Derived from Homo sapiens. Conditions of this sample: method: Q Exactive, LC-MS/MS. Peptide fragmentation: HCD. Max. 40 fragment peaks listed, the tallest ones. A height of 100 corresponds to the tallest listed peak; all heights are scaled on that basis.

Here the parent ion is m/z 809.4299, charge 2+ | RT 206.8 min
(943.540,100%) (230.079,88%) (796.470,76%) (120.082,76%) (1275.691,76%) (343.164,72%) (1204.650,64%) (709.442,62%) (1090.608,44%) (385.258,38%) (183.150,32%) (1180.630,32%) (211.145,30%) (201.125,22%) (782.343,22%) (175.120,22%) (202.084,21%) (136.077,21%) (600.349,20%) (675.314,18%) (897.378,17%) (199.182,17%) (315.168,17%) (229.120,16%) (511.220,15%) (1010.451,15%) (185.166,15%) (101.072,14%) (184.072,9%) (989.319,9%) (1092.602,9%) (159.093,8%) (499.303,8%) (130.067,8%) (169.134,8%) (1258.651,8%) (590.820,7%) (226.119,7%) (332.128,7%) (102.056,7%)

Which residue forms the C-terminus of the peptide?
Residue: arginine (R).

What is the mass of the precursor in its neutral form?
M = (m/z − 1.00728) × 2 = 1616.845 Da.

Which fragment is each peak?
mz,ion
120.082,imm F
175.120,y1
183.150,internal PL-CO
201.125,internal DI-CO
202.084,a2
211.145,internal PL
229.120,internal DI
230.079,b2
315.168,a3
343.164,b3
385.258,y3
499.303,y4
511.220,b5-NH3
675.314,b6
709.442,y6
796.470,y7
943.540,y8
1090.608,y9
1204.650,y10
1275.691,y11

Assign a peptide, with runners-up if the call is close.
1. NDIANFFSPLNPIR: high

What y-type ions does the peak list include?
y1, y3, y4, y6, y7, y8, y9, y10 and y11.